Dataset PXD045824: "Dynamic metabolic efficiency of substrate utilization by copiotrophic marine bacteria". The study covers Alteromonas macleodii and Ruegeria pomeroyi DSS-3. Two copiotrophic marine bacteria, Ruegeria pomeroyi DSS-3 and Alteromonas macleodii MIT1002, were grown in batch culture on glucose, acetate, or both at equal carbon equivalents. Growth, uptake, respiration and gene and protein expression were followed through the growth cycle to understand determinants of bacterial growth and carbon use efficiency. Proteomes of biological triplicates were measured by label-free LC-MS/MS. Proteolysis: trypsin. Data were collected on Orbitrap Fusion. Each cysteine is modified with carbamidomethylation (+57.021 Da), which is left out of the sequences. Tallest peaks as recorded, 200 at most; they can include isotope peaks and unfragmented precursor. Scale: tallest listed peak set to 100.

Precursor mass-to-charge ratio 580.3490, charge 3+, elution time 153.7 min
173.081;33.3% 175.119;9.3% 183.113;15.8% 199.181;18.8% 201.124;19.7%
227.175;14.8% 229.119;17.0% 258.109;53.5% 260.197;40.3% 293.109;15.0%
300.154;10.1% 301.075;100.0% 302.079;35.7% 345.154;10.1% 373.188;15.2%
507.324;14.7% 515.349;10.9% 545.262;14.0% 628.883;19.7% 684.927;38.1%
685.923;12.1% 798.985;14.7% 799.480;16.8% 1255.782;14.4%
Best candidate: AADILLEGVDKVLAALK
Estimated probability: 0.90
Modified residues: none | Intensity explained: 38% | Observed mass: 1738.025 Da | Residues the ladder does not order: L6-E7, G8-V12, L13-A15, L16-K17
Labelled peaks: 260.197: y2 +LK, 515.349: y5 +LAA, 507.324: y10++, 1255.782: y12 +LE, 684.927: y13++ +L, 798.985: y15++ +DI, 258.109: b3 +AAD, 300.154: internal ADI, 799.480: y15++ 13C